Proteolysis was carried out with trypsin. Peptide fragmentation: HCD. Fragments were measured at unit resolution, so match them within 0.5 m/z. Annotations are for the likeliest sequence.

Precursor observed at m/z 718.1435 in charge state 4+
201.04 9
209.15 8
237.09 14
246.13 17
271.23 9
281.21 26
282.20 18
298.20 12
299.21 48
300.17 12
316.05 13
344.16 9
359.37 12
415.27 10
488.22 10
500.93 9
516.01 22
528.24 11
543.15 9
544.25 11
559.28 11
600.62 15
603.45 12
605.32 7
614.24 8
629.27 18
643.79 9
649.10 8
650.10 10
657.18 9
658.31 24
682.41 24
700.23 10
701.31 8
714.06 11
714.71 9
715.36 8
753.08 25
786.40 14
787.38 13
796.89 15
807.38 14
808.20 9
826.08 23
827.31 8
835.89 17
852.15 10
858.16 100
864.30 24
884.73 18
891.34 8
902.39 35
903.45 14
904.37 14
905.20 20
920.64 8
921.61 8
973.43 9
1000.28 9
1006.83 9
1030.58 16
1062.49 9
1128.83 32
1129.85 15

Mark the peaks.
246.13 -> y2, 281.21 -> b3-H2O, 299.21 -> b3, 359.37 -> y3, 488.22 -> y4, 559.28 -> y5, 614.24 -> b6, 658.31 -> y6, 786.40 -> y14^2, 807.38 -> b15^2, 835.89 -> y15^2, 858.16 -> y23^3, 902.39 -> y8, 903.45 -> y8 isotope, 920.64 -> b17^2, 1030.58 -> y9, 1062.49 -> b10, 1128.83 -> y20^2

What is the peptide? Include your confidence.
KAVPSMPDVHHVSLDLLKDEVAELVK (firm, 99%)

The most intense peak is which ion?
The identity of the m/z 858.16 peak is y23^3: the last 23 residues (PSMPDVHHVSLDLLKDEVAELVK), charge 3+.

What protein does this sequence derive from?
Delta-aminolevulinic acid dehydratase (hemB, P30950), residues 45 to 70.

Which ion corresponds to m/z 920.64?
m/z 920.64 = b17^2; the first 17 residues (KAVPSMPDVHHVSLDLL), charge 2+.

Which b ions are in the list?
b3, b6, b10, b15 and b17.